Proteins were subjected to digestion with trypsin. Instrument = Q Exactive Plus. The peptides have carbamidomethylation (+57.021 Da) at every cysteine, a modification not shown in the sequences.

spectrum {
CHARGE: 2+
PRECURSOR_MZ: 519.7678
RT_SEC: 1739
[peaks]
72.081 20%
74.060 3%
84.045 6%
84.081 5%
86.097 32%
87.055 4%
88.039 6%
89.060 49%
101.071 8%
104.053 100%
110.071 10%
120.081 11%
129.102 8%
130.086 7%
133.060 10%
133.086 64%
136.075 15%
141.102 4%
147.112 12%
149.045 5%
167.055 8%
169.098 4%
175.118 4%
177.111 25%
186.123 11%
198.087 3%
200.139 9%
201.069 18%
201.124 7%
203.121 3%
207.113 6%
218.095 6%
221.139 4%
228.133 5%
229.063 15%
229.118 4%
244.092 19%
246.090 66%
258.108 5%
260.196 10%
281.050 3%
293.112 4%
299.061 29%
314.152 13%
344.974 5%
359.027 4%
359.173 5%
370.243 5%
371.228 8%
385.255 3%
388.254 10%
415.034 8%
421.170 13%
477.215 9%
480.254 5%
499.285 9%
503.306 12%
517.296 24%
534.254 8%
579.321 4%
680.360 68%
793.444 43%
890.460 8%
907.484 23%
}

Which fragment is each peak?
{"84.045": "imm. E-H2O", "84.081": "imm. K-NH3", "86.097": "imm. L/I", "87.055": "imm. N", "101.071": "imm. Q", "104.053": "imm. M", "129.102": "y1-H2O+", "130.086": "y1-NH3+", "136.075": "imm. Y", "147.112": "y1+", "200.139": "internal-NI-CO", "218.095": "a2+", "228.133": "internal-NI", "229.063": "b2-NH3+", "246.090": "b2+", "258.108": "internal-EQ", "260.196": "y2+", "293.112": "internal-YE", "359.173": "b3+", "370.243": "y3-H2O+", "371.228": "y3-NH3+", "388.254": "y3+", "421.170": "internal-YEQ", "499.285": "y4-H2O+", "517.296": "y4+", "534.254": "internal-IYEQ", "680.360": "y5+", "793.444": "y6+", "890.460": "y7-NH3+", "907.484": "y7+"}

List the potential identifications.
MNIYEQLK
Posterior probability: 99%

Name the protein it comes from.
26S proteasome non-ATPase regulatory subunit 1/RPN2 N-terminal domain-containing protein (NEZAVI_LOCUS8452, A0A9P0HBE1), residues 471 to 478.

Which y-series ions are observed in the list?
y1, y2, y3, y4, y5, y6 and y7.